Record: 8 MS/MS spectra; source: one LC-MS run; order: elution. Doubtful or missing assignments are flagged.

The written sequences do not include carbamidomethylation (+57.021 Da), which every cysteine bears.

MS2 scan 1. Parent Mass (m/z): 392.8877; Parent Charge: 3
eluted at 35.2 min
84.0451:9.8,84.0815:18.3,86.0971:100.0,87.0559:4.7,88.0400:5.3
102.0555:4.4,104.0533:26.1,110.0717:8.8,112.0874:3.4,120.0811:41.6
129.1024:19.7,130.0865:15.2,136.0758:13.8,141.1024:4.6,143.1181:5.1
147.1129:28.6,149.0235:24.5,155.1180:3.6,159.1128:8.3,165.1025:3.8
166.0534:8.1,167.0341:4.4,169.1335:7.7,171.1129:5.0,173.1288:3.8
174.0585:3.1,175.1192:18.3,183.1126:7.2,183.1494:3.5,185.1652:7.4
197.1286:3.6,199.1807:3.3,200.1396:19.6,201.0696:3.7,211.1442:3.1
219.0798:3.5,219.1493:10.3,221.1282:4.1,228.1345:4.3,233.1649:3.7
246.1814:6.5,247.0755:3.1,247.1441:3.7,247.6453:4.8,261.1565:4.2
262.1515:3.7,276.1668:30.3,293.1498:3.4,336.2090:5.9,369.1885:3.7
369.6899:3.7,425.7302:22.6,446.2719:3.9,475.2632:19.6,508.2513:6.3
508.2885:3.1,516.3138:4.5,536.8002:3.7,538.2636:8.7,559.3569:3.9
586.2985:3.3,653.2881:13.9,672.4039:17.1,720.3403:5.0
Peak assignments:
  86.10 imm(L/I)
  425.73 y6(2+)
  475.26 y7(2+)
  200.14 a2
  175.12 y1
  136.08 imm(Y)
  84.05 imm(E-H2O)
  720.34 y5-NH3
  247.65 y3(2+)
  87.06 a1
  102.06 imm(E)
  228.13 b2
  369.19 y5(2+)
  112.09 imm(R-NH3)
Possible sequences:
1. NLVLNEYRR (confidence 0.99)
PTMs: none
Calculated mass: 1175.6411 Da
Mass error: +0.1 ppm
Backbone bonds with an ion: 5 of 8

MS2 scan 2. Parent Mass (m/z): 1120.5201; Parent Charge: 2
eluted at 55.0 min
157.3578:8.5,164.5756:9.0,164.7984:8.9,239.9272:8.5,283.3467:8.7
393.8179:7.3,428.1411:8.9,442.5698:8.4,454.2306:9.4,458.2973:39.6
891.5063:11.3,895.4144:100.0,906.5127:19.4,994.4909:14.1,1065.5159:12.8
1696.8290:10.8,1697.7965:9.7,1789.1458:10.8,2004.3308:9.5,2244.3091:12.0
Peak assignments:
  895.41 y8
  994.49 y9
  1065.52 y10
  1696.83 y17
  454.23 y4
  428.14 b5-NH3
Possible sequences:
1. QGGSDVGSGTETVAVPQTDGSYK (confidence 0.60)

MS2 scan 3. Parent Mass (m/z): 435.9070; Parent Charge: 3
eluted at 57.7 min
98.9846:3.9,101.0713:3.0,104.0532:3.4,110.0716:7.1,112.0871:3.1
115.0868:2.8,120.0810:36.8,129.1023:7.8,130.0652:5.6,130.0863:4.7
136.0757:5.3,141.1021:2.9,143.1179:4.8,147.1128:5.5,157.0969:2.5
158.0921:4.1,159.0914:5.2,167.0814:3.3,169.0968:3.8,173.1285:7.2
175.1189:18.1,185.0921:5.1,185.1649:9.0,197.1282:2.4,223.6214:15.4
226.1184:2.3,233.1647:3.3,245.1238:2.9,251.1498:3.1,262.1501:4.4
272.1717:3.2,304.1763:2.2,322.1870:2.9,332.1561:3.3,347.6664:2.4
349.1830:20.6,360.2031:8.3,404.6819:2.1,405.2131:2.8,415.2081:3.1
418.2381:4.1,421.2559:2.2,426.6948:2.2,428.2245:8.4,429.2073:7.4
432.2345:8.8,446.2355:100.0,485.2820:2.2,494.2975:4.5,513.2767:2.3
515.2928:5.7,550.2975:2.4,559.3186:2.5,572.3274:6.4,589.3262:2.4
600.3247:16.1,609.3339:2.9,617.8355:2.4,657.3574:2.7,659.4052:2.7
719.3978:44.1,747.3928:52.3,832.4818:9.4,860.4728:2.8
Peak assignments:
  446.24 y4
  747.39 b7
  719.40 a7
  349.18 y3
  175.12 y1
  223.62 y4(2+)
  832.48 a8
  428.22 y4-H2O
  429.21 y4-NH3
  110.07 imm(H)
  185.09 PS internal
  262.15 y2
  158.09 y1-NH3
  167.08 PS-H2O internal
  332.16 y3-NH3
  112.09 imm(R-NH3)
  245.12 y2-NH3
  860.47 b8
  559.32 y5
  157.10 PS-CO internal
Possible sequences:
1. (ac)-VSAHRPGLPSSR (confidence 0.90)
PTMs: acetylation on the N-terminus
Calculated mass: 1304.6949 Da
Mass error: +3.2 ppm
Backbone bonds with an ion: 5 of 11

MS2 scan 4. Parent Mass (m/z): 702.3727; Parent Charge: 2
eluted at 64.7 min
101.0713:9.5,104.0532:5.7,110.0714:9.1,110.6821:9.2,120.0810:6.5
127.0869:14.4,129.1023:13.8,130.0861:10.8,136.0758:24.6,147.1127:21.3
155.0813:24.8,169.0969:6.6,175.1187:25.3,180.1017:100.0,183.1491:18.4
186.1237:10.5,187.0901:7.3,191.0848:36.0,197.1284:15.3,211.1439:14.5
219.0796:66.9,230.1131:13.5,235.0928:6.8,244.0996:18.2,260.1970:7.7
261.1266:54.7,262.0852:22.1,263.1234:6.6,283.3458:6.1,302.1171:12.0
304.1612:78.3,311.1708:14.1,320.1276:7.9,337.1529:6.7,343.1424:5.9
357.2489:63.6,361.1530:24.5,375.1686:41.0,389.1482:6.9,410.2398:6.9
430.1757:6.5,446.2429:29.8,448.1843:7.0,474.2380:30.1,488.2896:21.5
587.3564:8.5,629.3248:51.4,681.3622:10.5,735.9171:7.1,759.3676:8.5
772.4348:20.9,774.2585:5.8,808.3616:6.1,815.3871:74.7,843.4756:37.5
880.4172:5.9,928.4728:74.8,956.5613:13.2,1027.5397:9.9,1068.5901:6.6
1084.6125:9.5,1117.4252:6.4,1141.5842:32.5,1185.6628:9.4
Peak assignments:
  219.08 b2
  357.25 y3
  843.48 y8
  191.08 a2
  155.08 b2-CH4SO
  488.29 y4
  147.11 y1
  772.43 y7
  129.10 y1-H2O
  956.56 y9
  302.12 b3-H2O
  130.09 y1-NH3
  101.07 imm(Q)
  1084.61 y10
  1185.66 y11
  587.36 y5
  320.13 b3
  260.20 y2
  448.18 b4
  430.18 b4-H2O
  104.05 imm(M)
Possible sequences:
1. M(ox)ATQLAGQVMPIK (confidence 0.99)
PTMs: oxidation on M1
Calculated mass: 1402.7312 Da
Mass error: -0.3 ppm
Backbone bonds with an ion: 10 of 12
Probably co-isolated: IM(ox)NVIGEPIDER, charge 2, m/z 701.35; its peaks: y1 175.12, b2 261.13, y2 304.16, b3 375.17, b4 474.24, y5 629.32, y7 815.39, y8 928.47, y9 1027.54, y10 1141.58

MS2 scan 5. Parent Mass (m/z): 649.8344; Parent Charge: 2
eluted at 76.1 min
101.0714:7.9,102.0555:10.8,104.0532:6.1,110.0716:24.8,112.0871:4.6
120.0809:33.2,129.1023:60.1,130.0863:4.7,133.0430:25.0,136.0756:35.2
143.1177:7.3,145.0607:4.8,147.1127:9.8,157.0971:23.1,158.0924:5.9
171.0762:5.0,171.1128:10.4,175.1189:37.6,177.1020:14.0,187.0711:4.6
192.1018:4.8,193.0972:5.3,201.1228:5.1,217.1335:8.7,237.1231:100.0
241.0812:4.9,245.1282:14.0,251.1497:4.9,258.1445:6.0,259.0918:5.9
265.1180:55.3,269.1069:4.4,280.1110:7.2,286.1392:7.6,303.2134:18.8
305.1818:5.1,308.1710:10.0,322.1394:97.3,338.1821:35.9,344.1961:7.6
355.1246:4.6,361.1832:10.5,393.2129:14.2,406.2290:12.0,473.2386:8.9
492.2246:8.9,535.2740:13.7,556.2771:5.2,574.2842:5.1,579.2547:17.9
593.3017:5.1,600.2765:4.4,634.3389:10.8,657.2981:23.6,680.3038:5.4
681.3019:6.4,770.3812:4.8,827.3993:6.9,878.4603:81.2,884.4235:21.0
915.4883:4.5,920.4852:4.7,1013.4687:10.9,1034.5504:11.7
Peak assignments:
  237.12 a2
  322.14 b3
  878.46 y8
  129.10 y1-H2O
  265.12 b2
  136.08 imm(Y)
  120.08 imm(F)
  245.13 PF internal
  535.27 y5
  406.23 y4
  1034.55 y10
  634.34 y6
  102.06 imm(E)
  147.11 y1
  473.24 PFVE internal
  217.13 PF-CO internal
  344.20 VPF internal
  201.12 y2-NH3
  305.18 y3
  574.28 PFVET internal
  130.09 y1-NH3
Possible sequences:
1. TYGVPFVETSAK (confidence 0.99)
PTMs: none
Calculated mass: 1297.6554 Da
Mass error: -0.9 ppm
Backbone bonds with an ion: 8 of 11
Probably co-isolated: GVEEGGLGFDYR, charge 2, m/z 649.80; its peaks: b2 157.10, y1 175.12, b3 286.14, y2 338.18, y4 600.28, y5 657.30, y6 770.38, y7 827.40, y8 884.42, y9 1013.47

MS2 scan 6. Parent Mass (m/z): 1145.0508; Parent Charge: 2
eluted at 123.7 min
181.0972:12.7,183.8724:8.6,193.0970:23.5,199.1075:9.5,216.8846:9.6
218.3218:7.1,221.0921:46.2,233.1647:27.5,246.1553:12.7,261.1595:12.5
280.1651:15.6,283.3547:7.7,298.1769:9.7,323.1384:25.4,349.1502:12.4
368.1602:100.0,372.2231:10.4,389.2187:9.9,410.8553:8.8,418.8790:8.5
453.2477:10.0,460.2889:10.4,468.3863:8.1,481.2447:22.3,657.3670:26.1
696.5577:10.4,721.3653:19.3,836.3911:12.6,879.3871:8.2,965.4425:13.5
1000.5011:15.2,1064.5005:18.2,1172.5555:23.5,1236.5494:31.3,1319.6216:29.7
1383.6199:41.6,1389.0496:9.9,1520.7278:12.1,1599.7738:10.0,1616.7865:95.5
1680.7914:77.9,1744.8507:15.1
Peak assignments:
  368.16 b3
  1616.79 y15-CH4SO
  1680.79 y15
  221.09 b2
  1383.62 y12
  1236.55 y11
  1319.62 y12-CH4SO
  233.16 FI-CO internal
  657.37 y6-CH4SO
  193.10 a2
  1172.56 y11-CH4SO
  481.24 b4
  721.37 y6
  1064.50 y9
  280.17 PTV-H2O internal
  1000.50 y9-CH4SO
  1744.85 y16-CH4SO
  965.44 y8
  181.10 PT-H2O internal
  246.16 y2
  836.39 y7
  261.16 FI internal
  460.29 y4
  453.25 a4
  389.22 FIQ internal
  298.18 PTV internal
  199.11 PT internal
Possible sequences:
1. GYFIQPTVFGDVEDNM(ox)TIAR (confidence 0.99)
PTMs: oxidation on M16
Calculated mass: 2288.0783 Da
Mass error: +3.8 ppm
Backbone bonds with an ion: 12 of 19

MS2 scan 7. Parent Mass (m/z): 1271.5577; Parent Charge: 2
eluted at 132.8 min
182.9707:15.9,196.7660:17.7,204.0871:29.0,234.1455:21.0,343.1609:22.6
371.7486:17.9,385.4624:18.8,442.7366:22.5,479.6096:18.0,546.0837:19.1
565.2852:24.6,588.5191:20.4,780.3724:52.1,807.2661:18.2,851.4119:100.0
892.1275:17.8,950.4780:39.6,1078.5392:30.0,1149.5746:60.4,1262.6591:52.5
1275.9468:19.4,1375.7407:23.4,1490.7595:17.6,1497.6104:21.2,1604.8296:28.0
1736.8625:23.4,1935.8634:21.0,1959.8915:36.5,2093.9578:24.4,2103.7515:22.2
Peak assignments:
  851.41 y8
  1149.57 y11
  1262.66 y12
  780.37 y7
  950.48 y9
  1078.54 y10
  1604.83 y15
  565.29 y5
  1375.74 y13
  343.16 NDI internal
  234.15 y2
  807.27 b8
  1490.76 y14
Possible sequences:
1. SDDDSSEAMNDILAQVATNTETSK (confidence 0.99)
PTMs: none
Calculated mass: 2541.1024 Da
Mass error: -0.6 ppm
Backbone bonds with an ion: 12 of 23

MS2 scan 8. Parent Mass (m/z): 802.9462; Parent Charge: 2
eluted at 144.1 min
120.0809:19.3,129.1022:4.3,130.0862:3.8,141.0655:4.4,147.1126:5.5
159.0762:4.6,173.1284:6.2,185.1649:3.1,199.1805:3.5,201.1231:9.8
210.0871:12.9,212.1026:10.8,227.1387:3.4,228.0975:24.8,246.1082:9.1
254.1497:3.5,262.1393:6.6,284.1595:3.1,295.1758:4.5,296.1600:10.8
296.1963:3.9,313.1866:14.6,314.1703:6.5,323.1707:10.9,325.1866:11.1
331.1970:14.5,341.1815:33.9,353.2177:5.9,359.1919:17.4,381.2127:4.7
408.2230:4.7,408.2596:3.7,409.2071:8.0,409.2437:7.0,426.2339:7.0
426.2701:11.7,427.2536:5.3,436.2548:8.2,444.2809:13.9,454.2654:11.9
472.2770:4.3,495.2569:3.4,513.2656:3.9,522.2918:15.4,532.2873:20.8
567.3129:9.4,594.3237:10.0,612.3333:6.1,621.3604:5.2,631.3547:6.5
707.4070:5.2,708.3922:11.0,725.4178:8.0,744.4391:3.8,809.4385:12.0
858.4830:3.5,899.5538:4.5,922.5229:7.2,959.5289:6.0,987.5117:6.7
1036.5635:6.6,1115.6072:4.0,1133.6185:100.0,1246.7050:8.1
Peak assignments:
  1133.62 y10
  341.18 b4-H2O
  228.10 b3-H2O
  120.08 imm(F)
  359.19 b4
  522.29 y4
  331.20 a4
  444.28 a5
  809.44 y7
  454.27 b5-H2O
  325.19 LPN internal
  708.39 y6
  212.10 PN internal
  201.12 SL internal
  567.31 y10(2+)
  246.11 b3
  1246.71 y11
  409.21 y3
  922.52 y8
  426.23 PNLT internal
  1036.56 y9
  262.14 y2
  173.13 SL-CO internal
  612.33 PNLTSV internal
  147.11 y1
  621.36 y5
  159.08 b2
  141.07 b2-H2O
  472.28 b5
  129.10 y1-H2O
  1115.61 y10-H2O
  513.27 PNLTS internal
  130.09 y1-NH3
Possible sequences:
1. GTSLLPNLTSVLFDK (confidence 0.99)
PTMs: none
Calculated mass: 1603.8821 Da
Mass error: -2.7 ppm
Backbone bonds with an ion: 13 of 14

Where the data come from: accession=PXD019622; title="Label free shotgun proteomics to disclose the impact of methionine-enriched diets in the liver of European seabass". Species of origin: Dicentrarchus labrax. Conditions of this sample: material: liver; time: 85 days of feeding. Proteins were digested with trypsin. Acquired on Q Exactive.